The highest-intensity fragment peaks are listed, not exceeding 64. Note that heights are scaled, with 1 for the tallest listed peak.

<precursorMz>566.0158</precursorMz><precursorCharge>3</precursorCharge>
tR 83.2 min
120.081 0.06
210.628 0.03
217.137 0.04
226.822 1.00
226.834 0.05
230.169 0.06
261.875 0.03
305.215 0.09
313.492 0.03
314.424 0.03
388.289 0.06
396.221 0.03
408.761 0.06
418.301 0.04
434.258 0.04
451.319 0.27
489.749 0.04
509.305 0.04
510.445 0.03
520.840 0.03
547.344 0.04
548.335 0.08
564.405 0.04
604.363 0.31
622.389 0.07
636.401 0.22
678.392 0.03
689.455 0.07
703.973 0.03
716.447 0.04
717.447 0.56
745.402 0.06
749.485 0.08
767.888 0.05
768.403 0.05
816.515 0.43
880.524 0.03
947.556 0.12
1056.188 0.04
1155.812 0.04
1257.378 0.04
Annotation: 451.319 = y1+ | 636.401 = y3+ | 749.485 = y4+ | 880.524 = y5+ | 434.258 = b1+ | 547.344 = b2+ | 604.363 = b3+ | 717.447 = b4+ | 816.515 = b5+ | 947.556 = b6+ | 548.335 = y2-NH3+ | 689.455 = a4+ | 305.215 = cleaved tag
Leading candidate: [TMTpro]-ELGIVMLANK[TMTpro] (prob. 0.99)
Molecular formula: C64[13C]14H136N14[15N]4O20S | Matched intensity: 52% | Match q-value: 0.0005 | Neutral mass: 1695.026 Da

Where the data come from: The protease here was trypsin. The measurements were made on Orbitrap Fusion Lumos.